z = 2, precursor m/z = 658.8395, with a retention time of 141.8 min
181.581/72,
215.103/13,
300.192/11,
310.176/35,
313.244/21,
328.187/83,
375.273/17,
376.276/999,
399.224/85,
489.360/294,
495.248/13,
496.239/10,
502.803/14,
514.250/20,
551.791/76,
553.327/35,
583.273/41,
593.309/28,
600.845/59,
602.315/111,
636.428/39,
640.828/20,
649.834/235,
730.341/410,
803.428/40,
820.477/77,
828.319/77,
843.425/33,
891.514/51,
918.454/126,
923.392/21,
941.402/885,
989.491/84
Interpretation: (ac)-ATLADS(ph)FLK(tmt) - 0.99
PTMs: acetylation on the N-terminus, phosphorylation on S6 and a TMT 6/10/11-plex tag on K9
Molecular formula: C54[13C]4H95N11[15N]O20P
Precursor error: +1.3 ppm
Matched intensity: 95%
Bond coverage: 8 of 8
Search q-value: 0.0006
Organism: Plasmodium falciparum
Residues whose order the peaks leave open: none
Identified fragments:
376.28  y1
941.40  b8
730.34  b7-H3PO4
489.36  y2
649.83  precursor-H2O(2+)
918.45  y5
602.32  y8(2+)
399.22  b4
989.49  y6
328.19  b3
820.48  y5-H3PO4
828.32  b7
551.79  y7(2+)
891.51  y6-H3PO4
583.27  b6-H3PO4
803.43  y4
636.43  y3
310.18  b3-H2O
553.33  y8-H3PO4(2+)
843.43  b8-H3PO4
593.31  y8-H2O(2+)
923.39  b8-H2O
514.25  b5
502.80  y7-H3PO4(2+)
495.25  y6(2+)
215.10  b2
300.19  a3
496.24  b5-H2O

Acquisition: The sample is from Plasmodium falciparum 3D7. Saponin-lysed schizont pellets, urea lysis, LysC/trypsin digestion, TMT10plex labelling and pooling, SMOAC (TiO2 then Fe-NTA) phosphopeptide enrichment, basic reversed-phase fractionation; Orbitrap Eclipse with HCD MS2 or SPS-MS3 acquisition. Recorded for this sample: strain: 3D7 DiCre PP7-HA:loxP; material: schizonts (saponin-lysed parasite pellet); medium: RPMI 1640 with Albumax II in human erythrocytes; extract: SMOAC phosphopeptide enrichment, basic reversed-phase fractionation; tmt channels: vehicle (DMSO) vs rapamycin-induced PP7 disruption, 5 each; fraction: fraction 4. The protease here was trypsin. Which instrument and fragmentation? Orbitrap Eclipse and CID.